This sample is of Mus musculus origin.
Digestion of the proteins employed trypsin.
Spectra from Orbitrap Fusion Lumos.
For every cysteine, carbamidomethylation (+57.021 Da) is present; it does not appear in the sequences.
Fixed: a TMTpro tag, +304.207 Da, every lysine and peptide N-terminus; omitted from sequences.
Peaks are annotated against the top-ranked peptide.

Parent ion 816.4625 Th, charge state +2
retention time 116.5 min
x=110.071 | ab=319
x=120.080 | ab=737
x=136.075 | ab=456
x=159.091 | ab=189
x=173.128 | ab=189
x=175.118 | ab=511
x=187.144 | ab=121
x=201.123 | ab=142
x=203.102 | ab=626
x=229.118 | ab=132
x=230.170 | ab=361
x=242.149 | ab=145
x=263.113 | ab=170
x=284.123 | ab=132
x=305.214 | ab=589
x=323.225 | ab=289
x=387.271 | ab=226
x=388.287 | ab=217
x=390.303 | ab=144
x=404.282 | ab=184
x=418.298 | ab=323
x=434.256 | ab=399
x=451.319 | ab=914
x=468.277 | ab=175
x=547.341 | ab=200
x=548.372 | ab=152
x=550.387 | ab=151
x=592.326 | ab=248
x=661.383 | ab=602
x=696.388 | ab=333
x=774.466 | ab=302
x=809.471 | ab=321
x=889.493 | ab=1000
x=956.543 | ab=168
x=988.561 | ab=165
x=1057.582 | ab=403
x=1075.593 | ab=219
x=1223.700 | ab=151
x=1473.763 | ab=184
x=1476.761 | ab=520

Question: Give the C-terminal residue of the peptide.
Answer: That is serine (S).

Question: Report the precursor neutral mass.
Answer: First m/z − 1.00728, then × 2: 1630.910 Da.

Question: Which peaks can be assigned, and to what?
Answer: 203.102 -> y2; 305.214 -> tag ion; 434.256 -> b1; 547.341 -> b2; 661.383 -> b3; 774.466 -> b4; 889.493 -> b5; 988.561 -> b6; 1057.582 -> b7-H2O; 1075.593 -> b7

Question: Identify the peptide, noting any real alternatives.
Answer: ELNLDVSIQLPS
Certainty: very high, 99%

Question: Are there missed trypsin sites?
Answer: There are none.

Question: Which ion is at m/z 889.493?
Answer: The peak at m/z 889.493 is b5: the first 5 residues (ELNLD), charge 1+.

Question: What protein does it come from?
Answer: Complement C3 (C3, Q2UVX4, Bos taurus), residues 1290 to 1301.